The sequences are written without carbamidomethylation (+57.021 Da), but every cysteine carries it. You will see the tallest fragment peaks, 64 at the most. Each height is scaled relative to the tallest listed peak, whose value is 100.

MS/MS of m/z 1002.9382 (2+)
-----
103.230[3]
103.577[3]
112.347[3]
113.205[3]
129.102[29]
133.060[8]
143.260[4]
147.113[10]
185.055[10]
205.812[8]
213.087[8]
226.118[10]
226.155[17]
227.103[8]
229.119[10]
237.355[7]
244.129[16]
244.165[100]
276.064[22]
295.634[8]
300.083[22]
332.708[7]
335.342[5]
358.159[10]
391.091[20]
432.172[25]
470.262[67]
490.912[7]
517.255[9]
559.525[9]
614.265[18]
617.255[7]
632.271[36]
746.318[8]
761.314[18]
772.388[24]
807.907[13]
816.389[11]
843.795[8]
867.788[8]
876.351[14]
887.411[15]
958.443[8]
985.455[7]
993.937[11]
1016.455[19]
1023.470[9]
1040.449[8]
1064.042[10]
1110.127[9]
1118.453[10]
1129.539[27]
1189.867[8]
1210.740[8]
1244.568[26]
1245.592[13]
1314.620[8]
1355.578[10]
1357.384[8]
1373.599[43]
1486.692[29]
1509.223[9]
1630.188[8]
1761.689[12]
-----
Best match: DCDKLEDLEDNSTPEPK
Est. probability: 99%
Modifications: only the fixed ones
Chemical formula: C81H129N21O36S
Monoisotopic mass: 2003.8630 Da
Explained intensity: 68%
Cleavages seen: 12 of 16
Neutral mass: 2003.862 Da
Order taken from the database: D1-C2, N11-T13, P14-E15
Peak identities:
| m/z | ion |
|---|---|
| 129.102 | y1-H2O+ |
| 147.113 | y1+ |
| 226.155 | y2-H2O+ |
| 227.103 | PE internal |
| 229.119 | DL internal |
| 244.129 | DK internal |
| 244.165 | y2+ |
| 276.064 | b2+ |
| 358.159 | LED internal |
| 391.091 | b3+ |
| 470.262 | y4+ |
| 614.265 | b5-H2O+ |
| 617.255 | b10++ |
| 632.271 | b5+ |
| 761.314 | b6+ |
| 772.388 | y7+ |
| 807.907 | y14++ |
| 876.351 | b7+ |
| 887.411 | y8+ |
| 993.937 | precursor-H2O++ |
| 1016.455 | y9+ |
| 1118.453 | b9+ |
| 1129.539 | y10+ |
| 1244.568 | y11+ |
| 1355.578 | y12-H2O+ |
| 1373.599 | y12+ |
| 1486.692 | y13+ |
| 1761.689 | b15+ |

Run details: Recorded for this sample: run type: standard. The peptide ions were fragmented by HCD. Sample: chemically synthesised peptides.